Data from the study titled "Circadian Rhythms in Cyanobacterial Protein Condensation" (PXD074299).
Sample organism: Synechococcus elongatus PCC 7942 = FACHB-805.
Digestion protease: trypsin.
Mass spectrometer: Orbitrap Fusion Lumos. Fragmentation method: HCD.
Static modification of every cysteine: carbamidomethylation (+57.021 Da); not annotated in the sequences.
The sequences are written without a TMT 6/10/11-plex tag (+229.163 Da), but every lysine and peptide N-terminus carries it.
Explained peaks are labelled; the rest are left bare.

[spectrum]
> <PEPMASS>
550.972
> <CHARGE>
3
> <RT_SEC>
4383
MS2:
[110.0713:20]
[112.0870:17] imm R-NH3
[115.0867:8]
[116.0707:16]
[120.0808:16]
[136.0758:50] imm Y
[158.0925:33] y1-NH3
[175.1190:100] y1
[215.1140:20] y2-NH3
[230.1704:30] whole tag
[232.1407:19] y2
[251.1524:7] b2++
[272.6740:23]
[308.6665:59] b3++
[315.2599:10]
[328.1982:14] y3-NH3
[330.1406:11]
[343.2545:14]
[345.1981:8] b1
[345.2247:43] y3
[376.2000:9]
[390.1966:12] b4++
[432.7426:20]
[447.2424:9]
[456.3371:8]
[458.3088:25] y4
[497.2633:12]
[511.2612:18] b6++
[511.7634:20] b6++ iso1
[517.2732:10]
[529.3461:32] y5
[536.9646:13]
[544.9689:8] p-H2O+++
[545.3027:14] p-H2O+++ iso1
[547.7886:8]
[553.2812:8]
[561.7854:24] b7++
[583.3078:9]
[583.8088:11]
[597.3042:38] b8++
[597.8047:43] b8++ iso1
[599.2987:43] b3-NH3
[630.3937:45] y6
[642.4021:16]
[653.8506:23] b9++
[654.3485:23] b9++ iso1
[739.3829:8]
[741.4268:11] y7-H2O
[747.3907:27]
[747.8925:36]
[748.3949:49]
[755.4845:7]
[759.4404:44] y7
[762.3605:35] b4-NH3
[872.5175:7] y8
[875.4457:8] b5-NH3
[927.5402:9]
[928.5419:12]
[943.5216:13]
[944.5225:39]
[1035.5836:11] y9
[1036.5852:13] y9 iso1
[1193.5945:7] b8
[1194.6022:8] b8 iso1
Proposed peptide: DRDYIETAILGR
Confidence: 0.99
Modifications: only the fixed ones
Chemical formula: C69[13C]4H120N19[15N]O23
Intensity explained: 67%
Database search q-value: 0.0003
Likely also present: LLEGLGDR/2 at m/z 551.33, with b2 456.3371, y5 517.2732, b4 642.4021, b5 755.4845, b7 927.5402